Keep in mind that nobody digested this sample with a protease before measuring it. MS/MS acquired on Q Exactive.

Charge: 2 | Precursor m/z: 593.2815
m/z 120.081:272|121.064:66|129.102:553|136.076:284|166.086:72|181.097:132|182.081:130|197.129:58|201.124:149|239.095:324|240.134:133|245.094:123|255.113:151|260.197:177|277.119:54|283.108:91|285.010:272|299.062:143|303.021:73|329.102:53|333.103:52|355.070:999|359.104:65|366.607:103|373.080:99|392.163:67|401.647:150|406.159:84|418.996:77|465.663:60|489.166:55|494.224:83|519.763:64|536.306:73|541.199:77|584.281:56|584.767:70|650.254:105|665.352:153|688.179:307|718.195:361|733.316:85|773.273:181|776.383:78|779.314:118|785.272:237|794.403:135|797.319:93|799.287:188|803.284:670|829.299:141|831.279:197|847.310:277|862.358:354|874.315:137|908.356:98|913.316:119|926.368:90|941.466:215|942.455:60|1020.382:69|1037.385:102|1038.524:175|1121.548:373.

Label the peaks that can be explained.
{"immonium F": 120.081, "y7": 941.466, "y2": 260.197, "y8": 1038.524, "y5": 665.352, "y6": 794.403, "b2-CH4SO": 181.097, "b2": 245.094, "b6-H2O": 779.314, "b5": 650.254, "b7-H2O": 908.356, "b6": 797.319, "b7": 926.368, "y6-H2O": 776.383, "y4": 536.306, "parent-NH3++": 584.767, "b3": 392.163, "y8++": 519.763, "parent-H2O++": 584.281}

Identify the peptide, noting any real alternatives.
1. M(ox)PFEEFEKL (0.99)

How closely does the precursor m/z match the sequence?
+5.1 ppm, based on a calculated m/z of 593.2785.

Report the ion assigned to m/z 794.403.
Assignment for m/z 794.403: y6, i.e. the last 6 residues (EEFEKL), charge 1+.

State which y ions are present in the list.
y2, y4, y5, y6, y7 and y8.